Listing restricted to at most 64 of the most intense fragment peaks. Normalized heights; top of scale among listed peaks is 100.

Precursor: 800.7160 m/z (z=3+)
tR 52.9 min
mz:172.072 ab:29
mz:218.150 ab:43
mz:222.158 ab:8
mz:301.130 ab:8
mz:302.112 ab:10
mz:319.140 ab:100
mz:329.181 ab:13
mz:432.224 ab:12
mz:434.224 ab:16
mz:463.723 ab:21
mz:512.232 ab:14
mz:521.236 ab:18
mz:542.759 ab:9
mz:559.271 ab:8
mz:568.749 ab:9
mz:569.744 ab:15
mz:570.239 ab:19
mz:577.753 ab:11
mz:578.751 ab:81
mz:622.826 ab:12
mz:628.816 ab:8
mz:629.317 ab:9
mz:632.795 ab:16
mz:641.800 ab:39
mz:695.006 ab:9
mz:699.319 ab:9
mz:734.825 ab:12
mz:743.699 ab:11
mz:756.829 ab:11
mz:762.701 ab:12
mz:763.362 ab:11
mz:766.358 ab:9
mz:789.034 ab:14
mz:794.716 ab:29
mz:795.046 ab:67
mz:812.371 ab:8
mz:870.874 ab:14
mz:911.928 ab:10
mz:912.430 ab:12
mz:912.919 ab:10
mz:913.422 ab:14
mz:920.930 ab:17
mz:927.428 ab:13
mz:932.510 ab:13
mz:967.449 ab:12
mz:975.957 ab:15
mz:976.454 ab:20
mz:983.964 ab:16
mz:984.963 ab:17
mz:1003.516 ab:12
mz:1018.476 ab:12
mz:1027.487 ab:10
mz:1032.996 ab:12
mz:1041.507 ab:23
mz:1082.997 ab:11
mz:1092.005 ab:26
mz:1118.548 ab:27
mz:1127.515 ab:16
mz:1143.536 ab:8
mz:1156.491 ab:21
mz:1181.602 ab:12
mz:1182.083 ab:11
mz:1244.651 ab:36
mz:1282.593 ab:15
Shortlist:
- NGFIQSLKDDPSQSANLLSEAK + a calcium ion in place of two protons (+37.947 Da) (site open): very likely
Measured neutral mass: 2399.126 Da
What each peak is: 172.07 -> b2 | 218.15 -> y2 | 301.13 -> b3-H2O | 302.11 -> b3-NH3 | 319.14 -> b3 | 329.18 -> y3-H2O | 432.22 -> b4 | 434.22 -> y4 | 512.23 -> b9-H2O^2+ | 521.24 -> b9^2+ | 569.74 -> b10-H2O^2+ | 570.24 -> b10-NH3^2+ | 578.75 -> b10^2+ | 622.83 -> y12^2+ | 734.83 -> b13^2+ | 743.70 -> y20^3+ | 756.83 -> y14^2+ | 762.70 -> y21^3+ | 794.72 -> precursor-H2O^3+ | 795.05 -> precursor-NH3^3+ | 812.37 -> y15-NH3^2+ | 870.87 -> b16^2+ | 911.93 -> y17-H2O^2+ | 912.43 -> y17-NH3^2+ | 920.93 -> y17^2+ | 927.43 -> b17^2+ | 932.51 -> y9 | 975.96 -> y18-H2O^2+ | 976.45 -> y18-NH3^2+ | 983.96 -> b18^2+ | 984.96 -> y18^2+ | 1018.48 -> b19-H2O^2+ | 1027.49 -> b19^2+ | 1033.00 -> y19-NH3^2+ | 1041.51 -> y19^2+ | 1083.00 -> b20-H2O^2+ | 1092.01 -> b20^2+ | 1127.52 -> b21^2+ | 1143.54 -> y21^2+ | 1156.49 -> b10 | 1244.65 -> y12

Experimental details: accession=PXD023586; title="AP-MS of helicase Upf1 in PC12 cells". Affinity purification mass spectrometry identified proteins co-immunoprecipitating with the RNA helicase Upf1 in rat PC12 cells, to find partners with endonuclease activity involved in 3' UTR cleavage of axonal transcripts. Each run holds a Upf1 IP (heavy 18O) mixed with a control IgG IP (light 16O). Cells were naive or NGF-differentiated, with three biological IP replicates and two injections each. Conditions of this sample: organism: Rattus norvegicus; strain: PC12; material: cells; treatment: none (naive); extract: immunoprecipitate, on-bead tryptic digest; mixed pair: Upf1 IP (heavy 18O) and IgG control IP (light 16O). For digestion, trypsin was used. Mass spectrometer: Q Exactive. Fragmentation method: HCD.